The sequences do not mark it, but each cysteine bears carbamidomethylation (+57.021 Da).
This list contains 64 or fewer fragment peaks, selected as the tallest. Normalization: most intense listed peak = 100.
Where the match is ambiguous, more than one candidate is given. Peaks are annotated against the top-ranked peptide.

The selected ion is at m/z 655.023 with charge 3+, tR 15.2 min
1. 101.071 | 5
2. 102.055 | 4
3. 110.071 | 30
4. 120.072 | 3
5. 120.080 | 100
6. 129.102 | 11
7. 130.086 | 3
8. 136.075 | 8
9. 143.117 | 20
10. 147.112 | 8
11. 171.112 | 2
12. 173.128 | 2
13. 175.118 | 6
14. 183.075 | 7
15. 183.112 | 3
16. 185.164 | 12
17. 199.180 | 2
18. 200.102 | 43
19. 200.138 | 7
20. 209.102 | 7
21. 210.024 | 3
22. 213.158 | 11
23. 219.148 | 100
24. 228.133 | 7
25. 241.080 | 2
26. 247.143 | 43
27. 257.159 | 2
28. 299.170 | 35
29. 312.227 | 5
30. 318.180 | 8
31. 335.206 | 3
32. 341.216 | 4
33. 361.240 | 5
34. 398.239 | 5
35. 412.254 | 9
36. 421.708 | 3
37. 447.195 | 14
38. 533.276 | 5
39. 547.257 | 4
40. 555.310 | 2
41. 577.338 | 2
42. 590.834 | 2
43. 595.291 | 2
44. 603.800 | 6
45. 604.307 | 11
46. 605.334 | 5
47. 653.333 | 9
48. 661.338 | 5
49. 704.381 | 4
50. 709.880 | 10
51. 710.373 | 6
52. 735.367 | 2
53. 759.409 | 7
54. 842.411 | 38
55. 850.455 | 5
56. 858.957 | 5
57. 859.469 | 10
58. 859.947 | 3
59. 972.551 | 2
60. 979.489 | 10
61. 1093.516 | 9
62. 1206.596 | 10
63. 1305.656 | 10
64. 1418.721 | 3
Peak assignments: 447.20 -> y4, 842.41 -> y8, 421.71 -> y8^2, 1093.52 -> y10, 547.26 -> y10^2, 1206.60 -> y11, 603.80 -> y11^2, 1305.66 -> y12, 653.33 -> y12^2, 709.88 -> y13^2, 759.41 -> y14^2, 858.96 -> y16^2, 247.14 -> b2, 318.18 -> b3, 595.29 -> y11-NH3^2, 219.15 -> a2, 143.12 -> VA-CO internal, 171.11 -> VA internal, 185.16 -> VI-CO internal, 200.10 -> AQ internal, 200.14 -> QV-CO internal, 209.10 -> HA internal, 213.16 -> VI internal, 228.13 -> QV internal, 299.17 -> VAQ internal, 312.23 -> VIV internal, 341.22 -> QVI internal, 398.24 -> VAQV internal, 412.25 -> AQVI internal, 533.28 -> PGQIH internal, 101.07 -> imm. Q, 110.07 -> imm. H, 120.08 -> imm. F, 136.08 -> imm. Y
Candidates, best first:
1) FVAQVIVLNHPGQIHAGY (prob. 99%)
Backbone bonds with an ion: 9 of 17 | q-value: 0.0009 | Specificity: one end was not made by the enzyme | Order taken from the database: F1-V2, N9-H10, P11-I14, H15-Y18

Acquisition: Organisms in this study: Dictyostelium discoideum and Salmonella enterica subsp. enterica serovar Typhimurium str. 14028S. The proteins had been digested by trypsin. Instrument: Q Exactive (fragmentation by HCD).